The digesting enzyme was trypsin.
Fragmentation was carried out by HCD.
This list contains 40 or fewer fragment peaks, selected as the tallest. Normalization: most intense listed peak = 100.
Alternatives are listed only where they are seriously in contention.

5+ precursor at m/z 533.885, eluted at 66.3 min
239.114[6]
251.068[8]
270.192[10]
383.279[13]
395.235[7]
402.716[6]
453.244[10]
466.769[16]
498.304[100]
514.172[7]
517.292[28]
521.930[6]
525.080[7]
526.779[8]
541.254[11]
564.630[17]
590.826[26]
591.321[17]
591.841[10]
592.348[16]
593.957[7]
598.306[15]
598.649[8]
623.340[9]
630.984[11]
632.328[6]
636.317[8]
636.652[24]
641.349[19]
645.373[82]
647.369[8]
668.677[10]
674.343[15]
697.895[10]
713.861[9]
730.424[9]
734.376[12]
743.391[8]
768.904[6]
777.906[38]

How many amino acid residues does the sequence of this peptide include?
Residue count: 22.

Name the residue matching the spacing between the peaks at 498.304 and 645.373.
A difference of 147.069 is observed; it matches phenylalanine (F), residue mass 147.068.

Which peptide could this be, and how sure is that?
RLLDFLDTHC[Carbamidomethyl]ITFTTAATRREK (0.99)

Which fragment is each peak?
b4 = 498.304; b5 = 645.373; y13(2+) = 777.906; y9(2+) = 517.292; y10(2+) = 590.826; y16(3+) = 636.652; y11(2+) = 641.349; y14(3+) = 564.630; y8(2+) = 466.769; y17(3+) = 674.343; y15(3+) = 598.306; b3 = 383.279; b12-H2O(2+) = 734.376; b2 = 270.192; y12(2+) = 697.895; b10(2+) = 636.317; b12(2+) = 743.391; DTHC[Carbamidomethyl] internal = 514.172; TH internal = 239.114; y13-H2O(2+) = 768.904

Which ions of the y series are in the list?
y8, y9, y10, y11, y12, y13, y14, y15, y16 and y17.